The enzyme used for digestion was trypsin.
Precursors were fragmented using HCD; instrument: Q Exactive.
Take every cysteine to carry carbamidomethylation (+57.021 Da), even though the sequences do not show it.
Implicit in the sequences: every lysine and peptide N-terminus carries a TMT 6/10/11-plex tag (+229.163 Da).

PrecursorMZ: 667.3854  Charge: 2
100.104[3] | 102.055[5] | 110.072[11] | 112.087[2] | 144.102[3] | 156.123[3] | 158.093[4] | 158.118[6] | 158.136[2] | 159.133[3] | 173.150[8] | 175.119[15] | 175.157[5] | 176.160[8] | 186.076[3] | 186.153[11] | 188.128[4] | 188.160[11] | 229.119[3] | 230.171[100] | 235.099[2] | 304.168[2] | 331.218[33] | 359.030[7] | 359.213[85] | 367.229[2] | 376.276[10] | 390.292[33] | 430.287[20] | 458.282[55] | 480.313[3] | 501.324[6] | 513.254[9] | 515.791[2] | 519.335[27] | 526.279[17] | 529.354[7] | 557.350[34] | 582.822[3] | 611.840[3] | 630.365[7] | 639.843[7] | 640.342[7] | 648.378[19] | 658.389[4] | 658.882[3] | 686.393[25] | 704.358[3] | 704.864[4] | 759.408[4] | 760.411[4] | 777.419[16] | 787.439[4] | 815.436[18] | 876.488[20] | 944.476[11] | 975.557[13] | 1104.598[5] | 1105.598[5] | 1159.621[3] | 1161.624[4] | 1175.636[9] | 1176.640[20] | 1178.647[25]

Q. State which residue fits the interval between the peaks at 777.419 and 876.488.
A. The difference is 99.069, which corresponds to valine (V), residue mass 99.068.

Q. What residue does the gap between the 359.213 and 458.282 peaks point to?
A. The gap amounts to 99.069; the matching residue is valine (V) at residue mass 99.068.

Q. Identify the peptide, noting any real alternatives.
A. {"EVVEEE[Methyl]K": "good, 90%"}

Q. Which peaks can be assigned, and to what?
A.
- whole tag, 230.171
- b1, 359.213
- b2, 458.282
- b3, 557.350
- a1, 331.218
- y2, 519.335
- b4, 686.393
- a2, 430.287
- y5, 876.488
- y3, 648.378
- b5, 815.436
- y4, 777.419
- y6, 975.557
- y1, 376.276
- y3-18, 630.365
- a3, 529.354
- y2-18, 501.324
- imm E, 102.055
- a5, 787.439
- y4-18, 759.408
- int(VE), 229.119